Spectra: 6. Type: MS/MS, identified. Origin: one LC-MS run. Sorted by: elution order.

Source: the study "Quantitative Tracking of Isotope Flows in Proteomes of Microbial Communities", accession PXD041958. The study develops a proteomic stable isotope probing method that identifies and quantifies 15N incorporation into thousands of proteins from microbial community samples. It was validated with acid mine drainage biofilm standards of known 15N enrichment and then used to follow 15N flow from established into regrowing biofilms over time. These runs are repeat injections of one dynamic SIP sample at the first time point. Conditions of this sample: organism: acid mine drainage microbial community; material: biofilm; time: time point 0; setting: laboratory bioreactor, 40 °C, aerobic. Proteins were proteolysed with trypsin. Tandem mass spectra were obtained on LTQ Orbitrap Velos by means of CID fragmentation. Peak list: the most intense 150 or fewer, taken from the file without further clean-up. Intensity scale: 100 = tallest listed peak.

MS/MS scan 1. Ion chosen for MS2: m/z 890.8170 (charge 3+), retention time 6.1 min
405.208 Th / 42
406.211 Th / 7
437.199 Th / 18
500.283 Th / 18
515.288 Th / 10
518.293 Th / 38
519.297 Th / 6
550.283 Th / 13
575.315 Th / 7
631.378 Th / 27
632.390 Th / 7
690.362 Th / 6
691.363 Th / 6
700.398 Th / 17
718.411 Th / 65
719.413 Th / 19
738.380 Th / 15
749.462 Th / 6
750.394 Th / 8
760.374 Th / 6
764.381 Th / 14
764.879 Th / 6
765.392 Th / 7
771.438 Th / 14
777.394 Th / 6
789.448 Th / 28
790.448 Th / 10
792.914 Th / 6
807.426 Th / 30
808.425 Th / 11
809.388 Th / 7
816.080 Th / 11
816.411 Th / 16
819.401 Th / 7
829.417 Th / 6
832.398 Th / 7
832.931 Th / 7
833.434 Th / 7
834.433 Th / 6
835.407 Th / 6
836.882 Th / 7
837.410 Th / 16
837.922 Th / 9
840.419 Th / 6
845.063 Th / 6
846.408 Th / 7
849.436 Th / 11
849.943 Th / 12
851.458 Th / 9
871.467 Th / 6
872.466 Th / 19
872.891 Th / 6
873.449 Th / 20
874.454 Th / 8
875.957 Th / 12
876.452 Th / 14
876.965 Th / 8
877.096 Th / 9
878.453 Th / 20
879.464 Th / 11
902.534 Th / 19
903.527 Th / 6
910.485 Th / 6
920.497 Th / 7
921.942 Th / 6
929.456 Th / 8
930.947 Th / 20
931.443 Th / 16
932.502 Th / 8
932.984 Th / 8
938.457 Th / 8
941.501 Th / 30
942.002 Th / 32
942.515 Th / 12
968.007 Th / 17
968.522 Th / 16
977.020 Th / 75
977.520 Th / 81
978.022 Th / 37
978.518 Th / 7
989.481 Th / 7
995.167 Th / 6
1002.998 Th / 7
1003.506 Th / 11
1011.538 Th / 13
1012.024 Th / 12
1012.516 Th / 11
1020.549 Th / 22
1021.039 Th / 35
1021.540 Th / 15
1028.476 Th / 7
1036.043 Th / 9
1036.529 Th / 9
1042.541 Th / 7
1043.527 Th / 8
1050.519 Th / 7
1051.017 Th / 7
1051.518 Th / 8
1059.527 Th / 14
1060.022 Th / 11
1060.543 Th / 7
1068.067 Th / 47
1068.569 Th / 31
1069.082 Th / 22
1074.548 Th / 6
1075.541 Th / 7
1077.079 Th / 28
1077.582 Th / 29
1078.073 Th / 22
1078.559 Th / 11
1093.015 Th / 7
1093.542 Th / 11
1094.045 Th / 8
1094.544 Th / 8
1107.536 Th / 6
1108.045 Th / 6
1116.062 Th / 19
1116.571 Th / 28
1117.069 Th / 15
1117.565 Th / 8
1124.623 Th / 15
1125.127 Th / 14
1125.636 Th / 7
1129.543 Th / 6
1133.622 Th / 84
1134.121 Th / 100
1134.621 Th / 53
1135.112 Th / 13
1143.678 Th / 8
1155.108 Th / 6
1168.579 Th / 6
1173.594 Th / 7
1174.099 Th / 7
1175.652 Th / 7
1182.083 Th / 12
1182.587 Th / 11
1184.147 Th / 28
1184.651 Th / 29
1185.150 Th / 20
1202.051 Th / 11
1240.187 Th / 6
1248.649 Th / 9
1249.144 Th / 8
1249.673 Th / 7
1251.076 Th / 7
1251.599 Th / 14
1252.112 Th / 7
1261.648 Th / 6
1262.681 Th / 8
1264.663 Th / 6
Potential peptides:
- GRAETDLSDPSITAIGLALASLLTER, fairly confident
Mods: none | Formula: C114H196N32O41 | Matched intensity: 54% | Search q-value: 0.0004 | Precursor neutral mass: 2669.429 Da
Ions assigned:
ion	m/z
y3	405.208
y3 13C	406.211
y4-H2O	500.283
y4	518.293
y4 13C	519.297
y5	631.378
y6-H2O	700.398
y6	718.411
y6 13C	719.413
b15++	764.381
b15++ 13C	764.879
y7-H2O	771.438
y7	789.448
y7 13C	790.448
b17++	849.436
b17++ 13C	849.943
b18-H2O++	875.957
b18-NH3++	876.452
y8	902.534
b19-H2O++	932.502
b19-NH3++	932.984
b19++	941.501
b19++ 13C	942.002
b20-H2O++	968.007
b20++	977.020
b20++ 13C	977.520
b20++ 13C2	978.022
b20++ 13C3	978.518
b21-H2O++	1011.538
b21-NH3++	1012.024
b21++	1020.549
b22-H2O++	1068.067
b22-H2O++ 13C	1068.569
b22++	1077.079
b22++ 13C	1077.582
b23-H2O++	1124.623
b23-H2O++ 13C	1125.127
b23-H2O++ 13C2	1125.636
b23++	1133.622
b23++ 13C	1134.121
b23++ 13C2	1134.621
y11	1143.678
b24++	1184.147
b24++ 13C	1184.651
b24++ 13C2	1185.150
b25++	1248.649
b25++ 13C	1249.144

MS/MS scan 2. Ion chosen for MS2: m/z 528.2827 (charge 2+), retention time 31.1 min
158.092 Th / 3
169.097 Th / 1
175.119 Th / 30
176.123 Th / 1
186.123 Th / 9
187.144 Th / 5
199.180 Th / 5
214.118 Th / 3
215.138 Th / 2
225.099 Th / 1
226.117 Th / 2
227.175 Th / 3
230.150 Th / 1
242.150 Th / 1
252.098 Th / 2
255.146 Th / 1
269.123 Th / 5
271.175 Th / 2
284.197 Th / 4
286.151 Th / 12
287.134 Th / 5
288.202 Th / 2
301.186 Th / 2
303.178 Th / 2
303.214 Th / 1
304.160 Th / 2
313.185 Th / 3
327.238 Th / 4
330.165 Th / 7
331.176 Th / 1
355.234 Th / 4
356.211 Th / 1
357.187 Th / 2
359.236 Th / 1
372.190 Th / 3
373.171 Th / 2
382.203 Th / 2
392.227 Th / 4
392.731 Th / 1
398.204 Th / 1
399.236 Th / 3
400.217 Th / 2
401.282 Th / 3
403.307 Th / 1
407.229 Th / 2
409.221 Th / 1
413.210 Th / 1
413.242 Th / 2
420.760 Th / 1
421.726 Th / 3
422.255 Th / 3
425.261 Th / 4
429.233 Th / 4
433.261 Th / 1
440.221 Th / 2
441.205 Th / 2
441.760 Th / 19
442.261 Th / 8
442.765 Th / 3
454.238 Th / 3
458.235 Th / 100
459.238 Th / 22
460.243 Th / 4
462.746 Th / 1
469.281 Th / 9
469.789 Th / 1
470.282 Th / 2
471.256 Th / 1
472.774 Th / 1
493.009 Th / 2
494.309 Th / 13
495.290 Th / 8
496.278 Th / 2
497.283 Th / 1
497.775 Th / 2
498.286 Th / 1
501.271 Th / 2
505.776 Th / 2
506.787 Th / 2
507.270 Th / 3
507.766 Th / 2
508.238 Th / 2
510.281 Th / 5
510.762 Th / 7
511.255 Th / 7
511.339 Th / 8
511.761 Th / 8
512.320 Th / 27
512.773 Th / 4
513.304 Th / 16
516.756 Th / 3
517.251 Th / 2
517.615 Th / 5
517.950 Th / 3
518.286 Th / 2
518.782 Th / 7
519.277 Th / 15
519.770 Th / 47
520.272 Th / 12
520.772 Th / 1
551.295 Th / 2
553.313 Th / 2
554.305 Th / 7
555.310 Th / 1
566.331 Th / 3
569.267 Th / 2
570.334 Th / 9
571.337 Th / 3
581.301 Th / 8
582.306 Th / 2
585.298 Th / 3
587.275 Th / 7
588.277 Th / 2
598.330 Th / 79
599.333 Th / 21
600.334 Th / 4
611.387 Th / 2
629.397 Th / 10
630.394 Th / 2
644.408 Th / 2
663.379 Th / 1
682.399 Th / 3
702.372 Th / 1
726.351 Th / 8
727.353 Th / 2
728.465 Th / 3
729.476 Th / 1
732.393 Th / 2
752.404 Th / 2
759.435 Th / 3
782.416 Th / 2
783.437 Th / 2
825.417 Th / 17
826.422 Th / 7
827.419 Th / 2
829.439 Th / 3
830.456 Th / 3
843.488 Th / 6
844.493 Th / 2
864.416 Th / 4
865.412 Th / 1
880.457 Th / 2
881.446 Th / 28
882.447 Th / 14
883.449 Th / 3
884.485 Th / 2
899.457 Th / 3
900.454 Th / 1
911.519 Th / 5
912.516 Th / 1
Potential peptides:
- NVVREPGER, confident
Mods: none | Formula: C43H74N16O15 | Matched intensity: 59% | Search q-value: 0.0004 | Precursor neutral mass: 1054.551 Da
Ions assigned:
ion	m/z
y1-NH3	158.092
y1	175.119
y1 13C	176.123
a2	186.123
b2	214.118
y2-H2O	286.151
y2-NH3	287.134
y2	304.160
b3	313.185
y6++	372.190
y7-NH3++	413.210
y7++	421.726
y4-H2O	440.221
y4-NH3	441.205
y4	458.235
y4 13C	459.238
y4 13C2	460.243
y8-NH3++	462.746
b4	469.281
b4 13C	470.282
y8++	471.256
prec-H2O++	519.277
prec-NH3++	519.770
prec-NH3++ 13C	520.272
prec-NH3++ 13C2	520.772
y5-H2O	569.267
a5	570.334
a5 13C	571.337
b5-NH3	581.301
b5-NH3 13C	582.306
y5	587.275
y5 13C	588.277
b5	598.330
b5 13C	599.333
b5 13C2	600.334
y6-NH3	726.351
y6-NH3 13C	727.353
b7	752.404
y7-NH3	825.417
y7-NH3 13C	826.422
y7-NH3 13C2	827.419
b8-NH3	864.416
b8-NH3 13C	865.412
b8	881.446
b8 13C	882.447
b8 13C2	883.449

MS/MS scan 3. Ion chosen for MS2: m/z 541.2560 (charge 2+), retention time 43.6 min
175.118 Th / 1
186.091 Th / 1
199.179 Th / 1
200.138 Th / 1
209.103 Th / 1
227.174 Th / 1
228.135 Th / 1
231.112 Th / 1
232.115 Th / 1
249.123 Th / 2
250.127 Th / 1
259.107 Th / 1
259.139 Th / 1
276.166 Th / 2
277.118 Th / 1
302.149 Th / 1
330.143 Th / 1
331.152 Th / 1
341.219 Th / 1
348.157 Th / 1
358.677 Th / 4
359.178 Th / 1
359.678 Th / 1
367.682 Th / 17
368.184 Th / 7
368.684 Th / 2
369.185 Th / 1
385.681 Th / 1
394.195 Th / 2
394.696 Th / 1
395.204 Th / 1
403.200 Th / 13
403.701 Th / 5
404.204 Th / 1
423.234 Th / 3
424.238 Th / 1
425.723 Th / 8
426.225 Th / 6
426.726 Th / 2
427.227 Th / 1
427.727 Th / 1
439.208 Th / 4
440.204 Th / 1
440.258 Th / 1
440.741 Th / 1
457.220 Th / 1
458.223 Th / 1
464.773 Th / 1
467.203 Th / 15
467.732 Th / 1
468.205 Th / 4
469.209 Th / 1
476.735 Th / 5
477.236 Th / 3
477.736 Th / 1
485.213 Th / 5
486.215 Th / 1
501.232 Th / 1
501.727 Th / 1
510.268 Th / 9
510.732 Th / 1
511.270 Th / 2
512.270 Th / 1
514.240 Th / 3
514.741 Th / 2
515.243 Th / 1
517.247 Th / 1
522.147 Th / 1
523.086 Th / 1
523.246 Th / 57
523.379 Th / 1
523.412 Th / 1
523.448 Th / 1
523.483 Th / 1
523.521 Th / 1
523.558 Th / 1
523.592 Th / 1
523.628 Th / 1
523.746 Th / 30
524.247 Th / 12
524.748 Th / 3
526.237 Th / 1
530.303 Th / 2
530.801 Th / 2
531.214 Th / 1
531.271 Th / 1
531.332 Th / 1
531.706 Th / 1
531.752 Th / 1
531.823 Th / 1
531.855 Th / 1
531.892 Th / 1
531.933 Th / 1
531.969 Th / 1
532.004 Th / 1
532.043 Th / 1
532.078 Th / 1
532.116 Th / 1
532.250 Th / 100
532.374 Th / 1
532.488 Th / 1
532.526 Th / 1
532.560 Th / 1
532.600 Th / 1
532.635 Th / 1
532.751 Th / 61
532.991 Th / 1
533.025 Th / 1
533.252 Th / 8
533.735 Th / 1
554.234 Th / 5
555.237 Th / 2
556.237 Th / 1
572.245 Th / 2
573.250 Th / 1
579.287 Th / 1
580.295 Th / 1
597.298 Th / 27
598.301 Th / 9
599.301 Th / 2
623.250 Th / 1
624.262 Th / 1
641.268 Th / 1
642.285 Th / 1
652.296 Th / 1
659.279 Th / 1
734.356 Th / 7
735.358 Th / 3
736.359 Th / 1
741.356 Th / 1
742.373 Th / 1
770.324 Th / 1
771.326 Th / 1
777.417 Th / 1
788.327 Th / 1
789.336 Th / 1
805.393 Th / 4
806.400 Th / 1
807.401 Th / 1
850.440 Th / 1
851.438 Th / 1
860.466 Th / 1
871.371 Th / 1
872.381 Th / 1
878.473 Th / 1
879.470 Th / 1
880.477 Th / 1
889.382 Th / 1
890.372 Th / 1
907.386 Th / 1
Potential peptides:
- EFAHSSFTR, confident
Mods: none | Formula: C48H68N14O15 | Matched intensity: 55% | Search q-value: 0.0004 | Precursor neutral mass: 1080.497 Da
Ions assigned:
ion	m/z
y1	175.118
int. AH	209.103
a2	249.123
a2 13C	250.127
b2-H2O	259.107
y2-NH3	259.139
y2	276.166
b2	277.118
b6++	330.143
b3	348.157
y6-H2O++	358.677
y6-H2O++ 13C	359.178
y6-H2O++ 13C2	359.678
y6++	367.682
y6++ 13C	368.184
y6++ 13C2	368.684
y6++ 13C3	369.185
y7-H2O++	394.195
y7-H2O++ 13C	394.696
y7++	403.200
y7++ 13C	403.701
y7++ 13C2	404.204
y3	423.234
y3 13C	424.238
a4	457.220
a4 13C	458.223
b4-H2O	467.203
y8-H2O++	467.732
b4-H2O 13C	468.205
b4-H2O 13C2	469.209
y8++	476.735
y8++ 13C	477.236
y8++ 13C2	477.736
b4	485.213
b4 13C	486.215
y4	510.268
y4 13C	511.270
y4 13C2	512.270
prec-H2O++	532.250
b5-H2O	554.234
b5-H2O 13C	555.237
b5-H2O 13C2	556.237
b5	572.245
b5 13C	573.250
y5-H2O	579.287
y5-H2O 13C	580.295
y5	597.298
y5 13C	598.301
y5 13C2	599.301
b6-H2O	641.268
b6	659.279
y6	734.356
y6 13C	735.358
y6 13C2	736.359
b7-H2O	788.327
b7-H2O 13C	789.336
y7	805.393
y7 13C	806.400
y7 13C2	807.401
b8-H2O	889.382
b8	907.386

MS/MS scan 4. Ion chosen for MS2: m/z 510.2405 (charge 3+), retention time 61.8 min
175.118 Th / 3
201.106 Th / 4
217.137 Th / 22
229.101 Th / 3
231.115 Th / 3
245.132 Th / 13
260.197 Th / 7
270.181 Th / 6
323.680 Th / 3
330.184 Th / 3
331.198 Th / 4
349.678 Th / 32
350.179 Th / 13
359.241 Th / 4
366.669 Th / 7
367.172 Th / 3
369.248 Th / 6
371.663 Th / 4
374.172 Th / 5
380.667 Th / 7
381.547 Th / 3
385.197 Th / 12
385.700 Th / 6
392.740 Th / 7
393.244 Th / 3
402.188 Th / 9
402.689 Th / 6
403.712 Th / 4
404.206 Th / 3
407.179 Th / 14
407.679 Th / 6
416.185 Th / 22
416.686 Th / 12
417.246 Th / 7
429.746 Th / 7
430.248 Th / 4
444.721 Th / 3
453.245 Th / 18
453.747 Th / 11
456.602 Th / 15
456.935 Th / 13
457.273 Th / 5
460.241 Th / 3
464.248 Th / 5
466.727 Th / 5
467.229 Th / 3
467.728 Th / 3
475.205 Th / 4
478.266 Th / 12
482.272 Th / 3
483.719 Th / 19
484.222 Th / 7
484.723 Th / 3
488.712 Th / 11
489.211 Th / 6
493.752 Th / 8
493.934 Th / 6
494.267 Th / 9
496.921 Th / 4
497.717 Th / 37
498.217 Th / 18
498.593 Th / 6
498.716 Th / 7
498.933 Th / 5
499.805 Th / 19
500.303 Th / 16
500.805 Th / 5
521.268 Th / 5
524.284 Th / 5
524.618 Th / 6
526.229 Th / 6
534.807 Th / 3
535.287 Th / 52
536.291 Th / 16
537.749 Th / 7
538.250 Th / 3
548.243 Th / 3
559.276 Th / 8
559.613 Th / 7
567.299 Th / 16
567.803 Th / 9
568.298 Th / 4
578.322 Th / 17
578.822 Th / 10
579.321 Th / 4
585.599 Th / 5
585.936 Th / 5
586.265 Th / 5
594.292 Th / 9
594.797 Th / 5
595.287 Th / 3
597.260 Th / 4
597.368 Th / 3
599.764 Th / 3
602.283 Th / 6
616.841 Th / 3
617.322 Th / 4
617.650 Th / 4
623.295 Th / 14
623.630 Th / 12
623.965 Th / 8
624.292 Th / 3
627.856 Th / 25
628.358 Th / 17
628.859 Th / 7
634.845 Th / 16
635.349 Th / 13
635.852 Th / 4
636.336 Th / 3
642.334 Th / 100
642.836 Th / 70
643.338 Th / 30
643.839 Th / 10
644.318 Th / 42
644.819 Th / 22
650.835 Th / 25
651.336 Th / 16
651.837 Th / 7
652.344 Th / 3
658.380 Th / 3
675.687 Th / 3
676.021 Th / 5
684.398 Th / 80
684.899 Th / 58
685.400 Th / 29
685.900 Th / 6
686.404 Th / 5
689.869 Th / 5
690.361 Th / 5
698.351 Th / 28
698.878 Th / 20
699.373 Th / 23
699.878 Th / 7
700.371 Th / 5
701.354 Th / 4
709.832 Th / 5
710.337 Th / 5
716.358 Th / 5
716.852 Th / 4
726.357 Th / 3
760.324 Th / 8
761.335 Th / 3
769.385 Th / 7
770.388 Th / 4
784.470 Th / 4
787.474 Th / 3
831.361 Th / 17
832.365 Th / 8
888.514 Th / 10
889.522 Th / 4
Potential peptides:
- SGDHSLYAYGFSPK, fairly confident
Mods: none | Formula: C70H97N17O22 | Matched intensity: 24% | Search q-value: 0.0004 | Precursor neutral mass: 1527.700 Da
Ions assigned:
ion	m/z
y3	331.198
y6++	349.678
y6++ 13C	350.179
b7-H2O++	371.663
b7++	380.667
y7++	385.197
y7++ 13C	385.700
b8-H2O++	407.179
b8-H2O++ 13C	407.679
b8++	416.185
b8++ 13C	416.686
y8++	466.727
y8++ 13C	467.229
y8++ 13C2	467.728
y4	478.266
b9-H2O++	488.712
b9-H2O++ 13C	489.211
b9++	497.717
b9++ 13C	498.217
b9++ 13C2	498.716
b10++	526.229
y5	535.287
y5 13C	536.291
b6	597.260
b11++	599.764
y6	698.351
b7	760.324
b7 13C	761.335
y7	769.385
y7 13C	770.388
b8	831.361
b8 13C	832.365

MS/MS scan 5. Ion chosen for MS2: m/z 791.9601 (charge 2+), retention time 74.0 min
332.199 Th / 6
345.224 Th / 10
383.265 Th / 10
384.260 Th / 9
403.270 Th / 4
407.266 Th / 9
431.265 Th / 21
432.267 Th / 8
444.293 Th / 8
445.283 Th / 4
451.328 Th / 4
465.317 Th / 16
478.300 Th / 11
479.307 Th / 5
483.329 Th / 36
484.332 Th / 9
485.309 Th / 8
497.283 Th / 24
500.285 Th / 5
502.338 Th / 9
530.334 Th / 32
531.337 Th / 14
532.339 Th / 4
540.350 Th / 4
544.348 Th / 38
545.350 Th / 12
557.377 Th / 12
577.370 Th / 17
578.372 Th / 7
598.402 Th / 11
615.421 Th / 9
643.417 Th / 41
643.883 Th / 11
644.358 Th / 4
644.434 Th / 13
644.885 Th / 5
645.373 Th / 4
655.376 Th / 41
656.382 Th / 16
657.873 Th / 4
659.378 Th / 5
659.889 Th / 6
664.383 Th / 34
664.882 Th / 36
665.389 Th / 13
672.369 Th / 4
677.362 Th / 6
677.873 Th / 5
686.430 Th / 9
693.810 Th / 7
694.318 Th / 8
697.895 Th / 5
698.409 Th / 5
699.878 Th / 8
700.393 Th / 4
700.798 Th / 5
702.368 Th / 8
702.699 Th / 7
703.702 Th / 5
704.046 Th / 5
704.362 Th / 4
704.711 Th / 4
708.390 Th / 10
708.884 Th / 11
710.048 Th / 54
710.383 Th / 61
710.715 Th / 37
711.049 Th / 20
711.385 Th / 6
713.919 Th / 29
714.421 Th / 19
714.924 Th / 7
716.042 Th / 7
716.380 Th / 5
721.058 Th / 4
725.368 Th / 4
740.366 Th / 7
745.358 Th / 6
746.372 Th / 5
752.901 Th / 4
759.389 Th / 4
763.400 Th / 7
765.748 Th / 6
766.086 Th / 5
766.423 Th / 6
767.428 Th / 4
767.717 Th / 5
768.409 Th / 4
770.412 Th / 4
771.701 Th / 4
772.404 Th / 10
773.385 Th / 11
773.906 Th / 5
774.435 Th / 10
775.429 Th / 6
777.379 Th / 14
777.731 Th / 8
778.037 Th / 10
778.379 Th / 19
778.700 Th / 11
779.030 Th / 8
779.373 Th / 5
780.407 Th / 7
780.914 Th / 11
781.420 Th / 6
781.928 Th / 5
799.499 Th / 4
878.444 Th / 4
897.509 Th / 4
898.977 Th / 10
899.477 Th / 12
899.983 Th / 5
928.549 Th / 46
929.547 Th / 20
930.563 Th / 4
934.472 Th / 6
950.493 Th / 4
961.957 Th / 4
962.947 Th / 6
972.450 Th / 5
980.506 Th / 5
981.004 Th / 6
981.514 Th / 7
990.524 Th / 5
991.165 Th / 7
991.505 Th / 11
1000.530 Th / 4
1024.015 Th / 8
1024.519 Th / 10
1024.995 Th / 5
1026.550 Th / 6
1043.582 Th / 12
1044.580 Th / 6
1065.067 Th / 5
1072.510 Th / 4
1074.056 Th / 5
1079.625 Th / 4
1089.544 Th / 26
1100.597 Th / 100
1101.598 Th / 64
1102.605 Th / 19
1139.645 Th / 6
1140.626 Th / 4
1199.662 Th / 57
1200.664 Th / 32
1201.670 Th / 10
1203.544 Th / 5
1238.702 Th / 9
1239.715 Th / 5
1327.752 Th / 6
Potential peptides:
- GVVKVGDEIEIVGIR, confident
Mods: none | Formula: C70H123N19O22 | Matched intensity: 40% | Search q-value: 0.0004 | Precursor neutral mass: 1581.906 Da
Ions assigned:
ion	m/z
y3	345.224
int. IVGI	383.265
b4	384.260
y4	444.293
b5-H2O	465.317
b5	483.329
b5 13C	484.332
b6	540.350
y5	557.377
b7	655.376
b7 13C	656.382
y12++	664.383
y12++ 13C	664.882
y12++ 13C2	665.389
y13++	713.919
y13++ 13C	714.421
y13++ 13C2	714.924
y7	799.499
b9	897.509
y8	928.549
y8 13C	929.547
b10	1026.550
y9	1043.582
y9 13C	1044.580
y10	1100.597
y10 13C	1101.598
y10 13C2	1102.605
b11	1139.645
y11	1199.662
y11 13C	1200.664
y11 13C2	1201.670
b12	1238.702
b12 13C	1239.715
y12	1327.752

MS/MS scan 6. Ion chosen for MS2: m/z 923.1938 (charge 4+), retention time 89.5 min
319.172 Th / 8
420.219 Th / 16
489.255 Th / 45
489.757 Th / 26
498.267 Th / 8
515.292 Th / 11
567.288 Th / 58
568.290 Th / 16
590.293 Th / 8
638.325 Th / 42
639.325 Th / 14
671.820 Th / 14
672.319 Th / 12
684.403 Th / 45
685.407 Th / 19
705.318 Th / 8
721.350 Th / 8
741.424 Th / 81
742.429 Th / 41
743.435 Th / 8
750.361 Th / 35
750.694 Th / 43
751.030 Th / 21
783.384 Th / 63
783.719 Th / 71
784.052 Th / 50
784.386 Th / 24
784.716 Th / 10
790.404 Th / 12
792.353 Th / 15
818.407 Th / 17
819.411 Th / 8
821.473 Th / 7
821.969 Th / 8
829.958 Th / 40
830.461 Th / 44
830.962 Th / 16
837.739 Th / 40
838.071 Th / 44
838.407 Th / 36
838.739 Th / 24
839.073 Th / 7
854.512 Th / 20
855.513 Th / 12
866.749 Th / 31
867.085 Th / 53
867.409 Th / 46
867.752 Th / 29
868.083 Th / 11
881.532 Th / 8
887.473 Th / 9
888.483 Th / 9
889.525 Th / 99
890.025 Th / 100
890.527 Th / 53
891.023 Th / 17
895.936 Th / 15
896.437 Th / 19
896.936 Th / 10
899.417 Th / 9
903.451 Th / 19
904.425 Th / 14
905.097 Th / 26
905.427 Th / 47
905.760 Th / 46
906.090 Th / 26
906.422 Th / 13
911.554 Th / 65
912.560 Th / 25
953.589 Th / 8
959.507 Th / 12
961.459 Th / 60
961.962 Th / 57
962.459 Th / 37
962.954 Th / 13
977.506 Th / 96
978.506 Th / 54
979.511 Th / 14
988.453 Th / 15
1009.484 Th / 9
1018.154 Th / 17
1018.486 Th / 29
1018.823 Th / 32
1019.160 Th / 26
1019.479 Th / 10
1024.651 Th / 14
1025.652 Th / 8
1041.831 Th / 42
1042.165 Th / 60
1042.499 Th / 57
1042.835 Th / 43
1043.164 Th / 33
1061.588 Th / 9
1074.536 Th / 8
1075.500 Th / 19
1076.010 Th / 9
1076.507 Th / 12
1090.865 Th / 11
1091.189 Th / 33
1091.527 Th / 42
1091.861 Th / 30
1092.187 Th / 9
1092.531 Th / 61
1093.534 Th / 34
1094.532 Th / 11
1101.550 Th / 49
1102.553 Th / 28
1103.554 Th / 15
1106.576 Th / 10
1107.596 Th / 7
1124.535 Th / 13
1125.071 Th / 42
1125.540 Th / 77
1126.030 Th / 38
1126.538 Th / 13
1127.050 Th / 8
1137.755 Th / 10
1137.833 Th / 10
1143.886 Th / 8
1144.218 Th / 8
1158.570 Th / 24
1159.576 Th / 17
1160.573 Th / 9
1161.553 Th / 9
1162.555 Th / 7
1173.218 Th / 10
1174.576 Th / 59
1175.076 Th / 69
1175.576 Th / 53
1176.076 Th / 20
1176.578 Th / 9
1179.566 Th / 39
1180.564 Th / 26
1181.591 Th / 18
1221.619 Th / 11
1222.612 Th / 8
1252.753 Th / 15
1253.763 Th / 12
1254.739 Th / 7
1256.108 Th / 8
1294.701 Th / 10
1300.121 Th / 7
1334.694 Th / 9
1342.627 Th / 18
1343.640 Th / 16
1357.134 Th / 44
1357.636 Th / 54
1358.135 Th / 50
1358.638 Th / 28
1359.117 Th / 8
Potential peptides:
- VAAHNIAGDKTTVDYYAMPMVVYSDPEIAFTGSR, fairly confident
Mods: none | Formula: C164H249N41O52S2 | Matched intensity: 57% | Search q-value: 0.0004 | Precursor neutral mass: 3688.746 Da
Ions assigned:
ion	m/z
y3	319.172
y4	420.219
b10++	489.255
b10++ 13C	489.757
y5	567.288
y5 13C	568.290
y6	638.325
y6 13C	639.325
y12++	671.820
y12++ 13C	672.319
y13++	721.350
b21+++	750.361
b21+++ 13C	750.694
b21+++ 13C2	751.030
b22+++	783.384
b22+++ 13C	783.719
b22+++ 13C2	784.052
b22+++ 13C3	784.386
b23+++	837.739
b23+++ 13C	838.071
b23+++ 13C2	838.407
b23+++ 13C3	838.739
b24+++	866.749
b24+++ 13C	867.085
b17++	895.936
b17++ 13C	896.437
b17++ 13C2	896.936
b25+++	905.097
b25+++ 13C	905.427
b25+++ 13C2	905.760
b25+++ 13C3	906.090
b10-H2O	959.507
b18++	961.459
b18++ 13C	961.962
b18++ 13C2	962.459
b18++ 13C3	962.954
b10	977.506
b10 13C	978.506
b10 13C2	979.511
b28+++	1018.154
b28+++ 13C	1018.486
b28+++ 13C2	1018.823
b28+++ 13C3	1019.160
b29+++	1041.831
b29+++ 13C	1042.165
b29+++ 13C2	1042.499
b29+++ 13C3	1042.835
b20++	1075.500
b20++ 13C	1076.010
b20++ 13C2	1076.507
b30+++	1090.865
y10	1092.531
y10 13C	1093.534
y10 13C2	1094.532
b31+++	1124.535
y11-H2O	1161.553
y11-H2O 13C	1162.555
b22++	1174.576
b22++ 13C	1175.076
b22++ 13C2	1175.576
b22++ 13C3	1176.076
y11	1179.566
y11 13C	1180.564
b23++	1256.108
y12	1342.627
y12 13C	1343.640
b25++	1357.134
b25++ 13C	1357.636
b25++ 13C2	1358.135
b25++ 13C3	1358.638